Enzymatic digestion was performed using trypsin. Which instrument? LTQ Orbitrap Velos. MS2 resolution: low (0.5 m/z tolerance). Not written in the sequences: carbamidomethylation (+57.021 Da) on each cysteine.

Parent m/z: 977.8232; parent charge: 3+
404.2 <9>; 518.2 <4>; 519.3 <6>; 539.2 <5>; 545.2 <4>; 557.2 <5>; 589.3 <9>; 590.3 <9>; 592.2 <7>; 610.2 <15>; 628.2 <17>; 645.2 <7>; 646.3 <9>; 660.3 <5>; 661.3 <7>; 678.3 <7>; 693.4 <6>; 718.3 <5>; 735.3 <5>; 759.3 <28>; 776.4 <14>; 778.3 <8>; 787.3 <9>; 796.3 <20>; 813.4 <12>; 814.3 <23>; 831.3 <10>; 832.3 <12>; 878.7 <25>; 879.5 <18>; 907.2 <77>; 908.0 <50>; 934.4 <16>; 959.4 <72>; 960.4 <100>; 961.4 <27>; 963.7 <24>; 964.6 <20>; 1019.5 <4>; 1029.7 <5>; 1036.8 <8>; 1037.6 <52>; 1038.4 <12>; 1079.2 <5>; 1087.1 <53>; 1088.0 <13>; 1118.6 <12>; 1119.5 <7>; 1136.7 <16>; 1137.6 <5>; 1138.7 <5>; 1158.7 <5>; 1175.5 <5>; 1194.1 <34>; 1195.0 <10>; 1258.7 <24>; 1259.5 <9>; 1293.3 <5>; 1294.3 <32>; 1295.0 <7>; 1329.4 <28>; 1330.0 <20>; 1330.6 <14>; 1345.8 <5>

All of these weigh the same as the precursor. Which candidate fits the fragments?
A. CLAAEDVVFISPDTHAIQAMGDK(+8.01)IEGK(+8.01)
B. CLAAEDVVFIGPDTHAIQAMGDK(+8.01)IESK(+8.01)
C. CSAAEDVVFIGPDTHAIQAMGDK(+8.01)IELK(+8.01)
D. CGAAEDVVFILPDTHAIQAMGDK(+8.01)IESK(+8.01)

Select B (CLAAEDVVFIGPDTHAIQAMGDK(+8.01)IESK(+8.01)).

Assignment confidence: 99%
Explained peaks: 545.2 = b5, 660.3 = b6, 718.3 = y6-NH3, 735.3 = y6, 759.3 = b7, 813.4 = b15²⁺, 907.2 = y17²⁺, 960.4 = b18-H2O²⁺, 1037.6 = y19²⁺, 1087.1 = y20²⁺, 1118.6 = b10, 1119.5 = b10 13C, 1136.7 = y21²⁺, 1175.5 = b11, 1194.1 = y22²⁺, 1258.7 = y23²⁺, 1294.3 = y24²⁺, 1330.0 = y25²⁺, 1345.8 = b25²⁺